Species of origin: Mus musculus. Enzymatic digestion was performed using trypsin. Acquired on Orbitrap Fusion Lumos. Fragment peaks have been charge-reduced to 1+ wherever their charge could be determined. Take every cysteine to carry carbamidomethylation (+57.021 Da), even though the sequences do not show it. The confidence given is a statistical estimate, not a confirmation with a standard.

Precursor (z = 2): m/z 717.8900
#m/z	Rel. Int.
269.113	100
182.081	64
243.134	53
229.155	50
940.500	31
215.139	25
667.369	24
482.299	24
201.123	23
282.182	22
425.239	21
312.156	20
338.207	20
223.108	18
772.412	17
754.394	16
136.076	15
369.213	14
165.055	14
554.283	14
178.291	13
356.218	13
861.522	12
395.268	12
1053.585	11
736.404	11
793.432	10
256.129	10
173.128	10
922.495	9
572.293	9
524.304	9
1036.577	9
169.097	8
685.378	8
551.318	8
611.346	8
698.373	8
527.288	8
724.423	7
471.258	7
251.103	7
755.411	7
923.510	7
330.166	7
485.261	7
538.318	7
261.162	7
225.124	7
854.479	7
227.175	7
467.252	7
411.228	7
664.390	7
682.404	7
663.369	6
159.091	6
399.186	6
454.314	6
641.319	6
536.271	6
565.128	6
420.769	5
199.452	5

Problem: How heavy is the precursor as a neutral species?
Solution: The value is 1433.765 Da, the product of (m/z − 1.00728) and 2.

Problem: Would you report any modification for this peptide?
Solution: Modifications to report: none.

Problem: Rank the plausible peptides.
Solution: ELLESISPALLSY
Assignment confidence: 99%

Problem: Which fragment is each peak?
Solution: 136.08 is immonium Y, 169.10 is PA internal, 173.13 is SI-28 internal, 182.08 is y1, 201.12 is SI internal, 215.14 is a2, 225.12 is b2-18, 227.18 is LL internal, 243.13 is b2, 251.10 is y2-18, 256.13 is SPA internal, 269.11 is y2, 282.18 is PAL internal, 312.16 is LES-18 internal, 330.17 is LES internal, 338.21 is b3-18, 356.22 is b3, 369.21 is ISPA internal, 395.27 is PALL internal, 467.25 is b4-18, 482.30 is PALLS internal, 485.26 is b4, 554.28 is b5-18, 572.29 is b5, 663.37 is y6, 667.37 is b6-18, 685.38 is b6, 754.39 is b7-18, 772.41 is b7, 922.50 is b9-18, 940.50 is b9, 1053.59 is b10

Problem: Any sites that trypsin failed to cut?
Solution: No missed sites.

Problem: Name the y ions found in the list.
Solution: y1, y2 and y6.

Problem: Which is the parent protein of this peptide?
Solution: Pumilio homolog 3 (Pum3, Q8BKS9), residues 480 to 492.

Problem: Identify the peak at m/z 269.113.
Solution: Ion: y2. m/z: 269.113. Corresponds to the last 2 residues (SY), charge 1+.